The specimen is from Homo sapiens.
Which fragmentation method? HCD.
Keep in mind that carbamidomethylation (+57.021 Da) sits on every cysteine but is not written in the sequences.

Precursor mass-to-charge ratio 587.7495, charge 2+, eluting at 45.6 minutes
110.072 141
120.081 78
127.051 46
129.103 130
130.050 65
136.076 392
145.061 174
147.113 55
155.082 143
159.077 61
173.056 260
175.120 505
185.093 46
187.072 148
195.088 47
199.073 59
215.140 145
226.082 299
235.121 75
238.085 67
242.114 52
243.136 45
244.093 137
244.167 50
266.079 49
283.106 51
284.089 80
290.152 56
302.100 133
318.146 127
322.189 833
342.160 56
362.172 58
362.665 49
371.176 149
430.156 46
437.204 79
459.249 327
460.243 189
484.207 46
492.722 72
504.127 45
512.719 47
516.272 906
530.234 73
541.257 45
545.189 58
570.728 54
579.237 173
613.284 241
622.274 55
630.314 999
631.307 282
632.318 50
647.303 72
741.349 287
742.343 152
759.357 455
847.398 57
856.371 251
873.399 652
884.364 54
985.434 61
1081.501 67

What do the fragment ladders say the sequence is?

The precursor appears at m/z 587.7495 with charge 2+; its neutral mass is 1173.484 Da.

y-ion series, C-terminus onward, starting at 19.018 (water plus a proton):
y1 175.120: +156.102 = R
y2 322.189: +147.069 = F
y3 459.249: +137.060 = H
y4 516.272: +57.023 = G
y5 630.314: +114.042 = N
y6 759.357: +129.043 = E
y7 873.399: +114.042 = N
From the last y ion up to MH+: 301.09 = possibly D + W (order not shown)

Take a proton (1.007) as the start and read the b series from the N-terminus:
b2 173.056: +172.049 = possibly D + G (order not shown)
b3 302.100: +129.044 = E
b5 545.189: +243.089 = possibly D + Q, or E + N, or G + W (order not shown)

What the steps support is [172.049 Da]ENENGHFR; they leave the rest open.

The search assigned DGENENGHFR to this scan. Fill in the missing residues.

DG weighs 172.048, for the gap of 172.049.
Its calculated mass is 1173.480 Da, and the precursor gives 1173.484.

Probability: 99%
Ion assignments: imm H (110.072) | imm F (120.081) | a2 (145.061) | internal GE-CO (159.077) | b2 (173.056) | y1 (175.120) | internal GE (187.072) | internal GH (195.088) | internal EN-H2O (226.082) | internal EN (244.093) | b3-H2O (284.089) | b3 (302.100) | y2 (322.189) | internal GHF (342.160) | y6-H2O++ (371.176) | internal GENE (430.156) | y7++ (437.204) | y3 (459.249) | y8-H2O++ (492.722) | y4 (516.272) | y9++ (530.234) | b5 (545.189) | prec-NH3++ (579.237) | y5-NH3 (613.284) | y5 (630.314) | y6-H2O (741.349) | y6 (759.357) | y7-NH3 (856.371) | y7 (873.399)